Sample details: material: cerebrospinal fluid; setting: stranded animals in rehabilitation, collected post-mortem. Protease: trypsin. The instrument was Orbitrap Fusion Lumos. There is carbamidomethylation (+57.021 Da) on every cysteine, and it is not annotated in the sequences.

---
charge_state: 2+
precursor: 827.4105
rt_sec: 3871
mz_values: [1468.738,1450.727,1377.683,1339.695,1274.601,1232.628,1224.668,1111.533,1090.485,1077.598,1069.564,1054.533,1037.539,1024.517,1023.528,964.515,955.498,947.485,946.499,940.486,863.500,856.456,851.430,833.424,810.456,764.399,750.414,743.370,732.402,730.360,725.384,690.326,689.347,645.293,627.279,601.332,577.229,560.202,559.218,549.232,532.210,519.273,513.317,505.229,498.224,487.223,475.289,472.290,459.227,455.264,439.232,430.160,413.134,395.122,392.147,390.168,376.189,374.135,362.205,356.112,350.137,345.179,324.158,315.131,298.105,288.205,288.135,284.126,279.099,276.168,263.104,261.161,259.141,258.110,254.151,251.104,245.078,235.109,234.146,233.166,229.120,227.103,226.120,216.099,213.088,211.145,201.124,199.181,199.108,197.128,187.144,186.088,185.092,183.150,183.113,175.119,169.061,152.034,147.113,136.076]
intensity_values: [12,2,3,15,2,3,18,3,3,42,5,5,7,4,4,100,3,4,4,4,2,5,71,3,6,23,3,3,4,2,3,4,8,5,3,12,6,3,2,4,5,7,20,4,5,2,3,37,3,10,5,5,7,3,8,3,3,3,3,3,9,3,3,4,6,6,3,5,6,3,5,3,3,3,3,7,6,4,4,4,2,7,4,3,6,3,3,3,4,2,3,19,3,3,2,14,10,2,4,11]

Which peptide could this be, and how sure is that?
GQEDFILSYEPVTR
Confidence: confident

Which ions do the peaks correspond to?
* 136.076 = immonium Y
* 169.061 = b2-NH3
* 175.119 = y1
* 183.113 = internal LS-H2O
* 186.088 = b2
* 197.128 = internal PV
* 199.108 = internal EP-CO
* 201.124 = internal LS
* 227.103 = internal EP
* 233.166 = internal FI-CO
* 235.109 = internal DF-CO
* 245.078 = internal ED
* 251.104 = internal SY
* 258.110 = internal QE
* 259.141 = y2-NH3
* 261.161 = internal FI
* 263.104 = internal DF
* 276.168 = y2
* 298.105 = b3-NH3
* 315.131 = b3
* 374.135 = internal EDF-H2O
* 376.189 = internal DFI
* 390.168 = internal YEP
* 392.147 = internal EDF
* 413.134 = b4-NH3
* 430.160 = b4
* 455.264 = y4-NH3
* 472.290 = y4
* 505.229 = internal EDFI
* 549.232 = a5
* 559.218 = b5-H2O
* 560.202 = b5-NH3
* 577.229 = b5
* 601.332 = y5
* 764.399 = y6
* 833.424 = y7-H2O
* 851.430 = y7
* 946.499 = y8-H2O
* 947.485 = y8-NH3
* 964.515 = y8
* 1077.598 = y9
* 1224.668 = y10
* 1339.695 = y11
* 1450.727 = y12-H2O
* 1468.738 = y12
Probably co-isolated: DYAAYNVLDDPQLR (2+, m/z 826.90): b2 279.099, y2 288.205, b3 350.137, y4 513.317, y6 743.370, y7 856.456, y9 1069.564, y10 1232.628